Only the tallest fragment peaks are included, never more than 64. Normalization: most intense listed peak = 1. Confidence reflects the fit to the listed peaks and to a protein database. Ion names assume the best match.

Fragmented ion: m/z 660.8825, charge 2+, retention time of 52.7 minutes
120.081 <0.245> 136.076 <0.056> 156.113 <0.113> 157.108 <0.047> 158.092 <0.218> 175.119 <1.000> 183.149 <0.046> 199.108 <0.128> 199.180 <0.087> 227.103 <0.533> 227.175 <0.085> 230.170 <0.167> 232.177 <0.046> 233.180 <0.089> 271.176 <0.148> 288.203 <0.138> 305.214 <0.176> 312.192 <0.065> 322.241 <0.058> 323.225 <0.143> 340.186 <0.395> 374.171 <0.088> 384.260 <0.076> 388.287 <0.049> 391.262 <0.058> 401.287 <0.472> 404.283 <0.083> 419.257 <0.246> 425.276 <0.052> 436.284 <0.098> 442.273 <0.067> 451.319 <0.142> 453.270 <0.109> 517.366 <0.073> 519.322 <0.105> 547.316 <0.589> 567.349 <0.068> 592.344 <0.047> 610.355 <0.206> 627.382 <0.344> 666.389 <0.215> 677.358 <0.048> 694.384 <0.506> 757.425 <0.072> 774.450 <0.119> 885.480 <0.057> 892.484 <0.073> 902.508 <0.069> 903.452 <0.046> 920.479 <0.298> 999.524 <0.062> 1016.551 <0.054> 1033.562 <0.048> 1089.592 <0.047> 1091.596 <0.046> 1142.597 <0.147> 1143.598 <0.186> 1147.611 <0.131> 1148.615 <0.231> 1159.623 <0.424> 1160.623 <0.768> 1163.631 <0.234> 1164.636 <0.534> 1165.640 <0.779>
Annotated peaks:
mz,ion
175.119,y1
288.203,y2
401.287,y3
627.382,y5
774.450,y6
902.508,y7
419.257,b1
547.316,b2
694.384,b3
920.479,b5
1033.562,b6
157.108,y1-H2O
158.092,y1-NH3
271.176,y2-NH3
384.260,y3-NH3
610.355,y5-NH3
757.425,y6-NH3
885.480,y7-NH3
677.358,b3-NH3
903.452,b5-NH3
391.262,a1
519.322,a2
666.389,a3
892.484,a5
199.108,PE-CO internal
199.180,IL-CO internal
227.103,PE internal
227.175,IL internal
340.186,PEI internal
374.171,FPE internal
453.270,PEIL internal
120.081,immonium F
305.214,whole tag
What it could be:
- [TMTpro]-NQFPEILR - 99%
Molecular formula: C54[13C]7H98N14[15N]2O16
Calculated mass: 1319.7522 Da
Share of listed intensity explained: 58%
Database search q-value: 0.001
From protein: Melanoma-associated antigen E1 (Magee1, A1A5P9)
Position in protein: 503-510
Protein's organism: Rattus norvegicus
Order not shown by the fragments: P4-E5

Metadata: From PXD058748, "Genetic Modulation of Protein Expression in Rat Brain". Organism(s): Rattus norvegicus. Sample conditions: material: whole brain. For digestion, trypsin was used. The fragmentation method was HCD, and the measurements were made on Orbitrap Fusion.